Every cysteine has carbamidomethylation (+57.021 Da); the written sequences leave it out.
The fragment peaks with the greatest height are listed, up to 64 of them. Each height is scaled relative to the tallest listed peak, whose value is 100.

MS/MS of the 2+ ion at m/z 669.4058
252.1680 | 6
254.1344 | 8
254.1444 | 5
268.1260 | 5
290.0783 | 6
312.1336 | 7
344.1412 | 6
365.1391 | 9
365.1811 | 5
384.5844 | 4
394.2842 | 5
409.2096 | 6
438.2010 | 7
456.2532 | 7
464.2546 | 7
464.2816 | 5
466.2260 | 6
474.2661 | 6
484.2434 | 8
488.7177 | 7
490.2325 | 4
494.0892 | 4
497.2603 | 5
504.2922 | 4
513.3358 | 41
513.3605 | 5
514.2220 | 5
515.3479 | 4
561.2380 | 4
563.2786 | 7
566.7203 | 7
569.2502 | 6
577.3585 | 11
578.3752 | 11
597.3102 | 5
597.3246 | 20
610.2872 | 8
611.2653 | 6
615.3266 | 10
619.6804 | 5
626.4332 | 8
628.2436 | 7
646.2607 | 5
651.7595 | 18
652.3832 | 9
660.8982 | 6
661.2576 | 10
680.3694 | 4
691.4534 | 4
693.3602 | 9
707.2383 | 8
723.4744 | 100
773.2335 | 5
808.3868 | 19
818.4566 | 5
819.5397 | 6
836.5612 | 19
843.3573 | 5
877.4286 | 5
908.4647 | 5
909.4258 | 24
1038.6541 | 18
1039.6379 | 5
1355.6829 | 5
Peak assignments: 513.3358 y5+, 626.4332 y6+, 723.4744 y7+, 836.5612 y8+, 1038.6541 y10+, 615.3266 b6+, 819.5397 y8-NH3+, 484.2434 b5-H2O+, 597.3246 b6-H2O+, 660.8982 prec-NH3++
Assignment: GIETTLPLPGVIK
Estimated probability: 90%
PTMs: none | Chemical formula: C62H108N14O18 | Explained intensity: 39% | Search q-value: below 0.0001 | Neutral mass: 1336.797 Da

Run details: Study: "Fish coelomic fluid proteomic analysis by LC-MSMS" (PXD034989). Digestion protease: trypsin. What were the spectra measured on? timsTOF Pro.